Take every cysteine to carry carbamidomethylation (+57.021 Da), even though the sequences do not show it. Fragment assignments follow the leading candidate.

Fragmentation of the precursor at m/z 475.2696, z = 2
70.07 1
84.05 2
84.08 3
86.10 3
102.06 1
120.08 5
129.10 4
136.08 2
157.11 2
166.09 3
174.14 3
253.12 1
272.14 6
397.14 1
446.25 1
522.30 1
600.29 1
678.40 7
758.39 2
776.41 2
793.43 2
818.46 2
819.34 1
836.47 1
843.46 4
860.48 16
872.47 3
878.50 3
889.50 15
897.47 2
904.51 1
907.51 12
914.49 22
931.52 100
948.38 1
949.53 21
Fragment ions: 253.12 [y2+]; 522.30 [y4+]; 678.40 [y5+]; 793.43 [y6+]; 272.14 [b2+]; 860.48 [b6+]; 776.41 [y6-NH3+]; 843.46 [b6-NH3+]; 949.53 [precursor+]; 86.10 [immonium L/I]; 136.08 [immonium Y]
Interpretation: RDRRIYA 99%
Formula: C40H68N16O11
Calculated mass: 948.5253 Da
Mass error: -0.7 ppm
Explained intensity: 25%
Cleavages seen: 5 of 6
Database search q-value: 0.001
Species: Homo sapiens
Observed mass: 948.525 Da
Peptide ends: one end was not made by the enzyme
Order not fixed by the main ion series: R4-I5

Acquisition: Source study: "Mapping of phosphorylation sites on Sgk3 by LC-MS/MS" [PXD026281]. Origin (species): Homo sapiens. The sample: strain: HEK 293T cells (expression host); material: purified recombinant Sgk3 protein; extract: GluC digest. The proteins had been digested by Glu-C. The mass spectrometer used for acquisition was Q Exactive. Fragment m/z values are singly charged equivalents where a charge could be assigned, and as recorded otherwise.